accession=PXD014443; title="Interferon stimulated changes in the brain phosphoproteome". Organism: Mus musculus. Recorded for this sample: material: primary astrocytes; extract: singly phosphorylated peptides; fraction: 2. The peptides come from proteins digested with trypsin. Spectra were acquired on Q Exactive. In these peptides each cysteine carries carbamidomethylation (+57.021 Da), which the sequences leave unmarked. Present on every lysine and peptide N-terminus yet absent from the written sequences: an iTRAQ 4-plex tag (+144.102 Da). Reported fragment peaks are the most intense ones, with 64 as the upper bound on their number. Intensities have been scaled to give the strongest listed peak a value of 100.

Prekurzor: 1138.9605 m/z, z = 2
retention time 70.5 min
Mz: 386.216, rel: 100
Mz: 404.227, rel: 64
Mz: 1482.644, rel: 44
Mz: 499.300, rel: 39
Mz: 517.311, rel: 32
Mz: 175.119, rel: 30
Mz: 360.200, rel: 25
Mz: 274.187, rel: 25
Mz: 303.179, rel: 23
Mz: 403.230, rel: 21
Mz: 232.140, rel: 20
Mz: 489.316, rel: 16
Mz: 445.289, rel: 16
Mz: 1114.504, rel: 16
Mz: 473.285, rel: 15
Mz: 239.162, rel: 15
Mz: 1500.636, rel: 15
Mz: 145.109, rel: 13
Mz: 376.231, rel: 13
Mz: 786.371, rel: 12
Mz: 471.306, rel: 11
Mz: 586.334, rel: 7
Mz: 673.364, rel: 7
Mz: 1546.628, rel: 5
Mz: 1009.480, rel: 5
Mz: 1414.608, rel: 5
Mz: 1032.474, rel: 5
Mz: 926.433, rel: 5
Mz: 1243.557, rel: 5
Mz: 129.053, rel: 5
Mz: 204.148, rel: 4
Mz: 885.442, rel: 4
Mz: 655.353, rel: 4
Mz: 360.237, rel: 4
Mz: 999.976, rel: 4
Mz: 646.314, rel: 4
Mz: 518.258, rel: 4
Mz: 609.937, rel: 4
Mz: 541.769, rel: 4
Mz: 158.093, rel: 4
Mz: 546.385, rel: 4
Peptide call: SATLS[Phospho]STES[Phospho]TASGM[Oxidation]QDEVR
Estimated confidence: very low
Competing matches: SATLS[Phospho]STESTAS[Phospho]GM[Oxidation]QDEVR, very low; SATLSS[Phospho]TES[Phospho]TASGM[Oxidation]QDEVR, very low; SATLSS[Phospho]TESTAS[Phospho]GM[Oxidation]QDEVR, very low
The site of the modification is ambiguous.
Labelled peaks (best match):
ion	m/z
intact tag	145.109
y1-NH3	158.093
y1	175.119
a1	204.148
b1	232.140
y2	274.187
b2	303.179
a3	376.231
b3-H2O	386.216
y3	403.230
b3	404.227
a4	489.316
b4-H2O	499.300
b4	517.311
y4	518.258
b5-H3PO4	586.334
y5	646.314
b6-H3PO4	673.364
y7-CH4SO	786.371